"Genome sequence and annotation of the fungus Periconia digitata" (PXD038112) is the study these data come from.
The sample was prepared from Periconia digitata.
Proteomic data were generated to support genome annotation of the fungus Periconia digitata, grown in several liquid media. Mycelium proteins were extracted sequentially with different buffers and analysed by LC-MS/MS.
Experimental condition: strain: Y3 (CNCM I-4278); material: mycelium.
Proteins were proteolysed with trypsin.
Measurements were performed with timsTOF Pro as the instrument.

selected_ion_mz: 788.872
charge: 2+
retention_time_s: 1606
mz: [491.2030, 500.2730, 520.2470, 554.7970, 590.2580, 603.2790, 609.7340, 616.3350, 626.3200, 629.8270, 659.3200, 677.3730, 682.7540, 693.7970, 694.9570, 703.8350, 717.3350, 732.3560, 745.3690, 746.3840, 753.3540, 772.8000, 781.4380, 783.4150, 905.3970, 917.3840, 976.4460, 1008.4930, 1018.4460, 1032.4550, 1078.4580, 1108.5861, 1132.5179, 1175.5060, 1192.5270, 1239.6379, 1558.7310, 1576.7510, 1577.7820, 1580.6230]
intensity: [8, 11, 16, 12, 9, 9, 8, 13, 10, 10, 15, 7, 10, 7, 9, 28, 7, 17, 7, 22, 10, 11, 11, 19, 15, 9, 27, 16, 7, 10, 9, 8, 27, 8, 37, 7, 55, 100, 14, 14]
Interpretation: AVTLDTAC[Carbamidomethyl]EGGVDLR [secure]
Modifications: carbamidomethylation on C8
Monoisotopic mass: 1575.7563 Da
Explained intensity: 41%
Protein: CENP-V/GFA domain-containing protein (PDIGIT_LOCUS2513, A0A9W4U587)
Location: 156-170
Peptide ends: one end was not made by the enzyme
Order not shown by the fragments: T3-L4, G11-R15
What each peak is: b5 500.2730; y6 616.3350; y13^2 703.8350; y7 745.3690; y14^2 753.3540; y8 905.3970; y9 976.4460; b10 1018.4460; y11-NH3 1175.5060; y11 1192.5270; precursor 1576.7510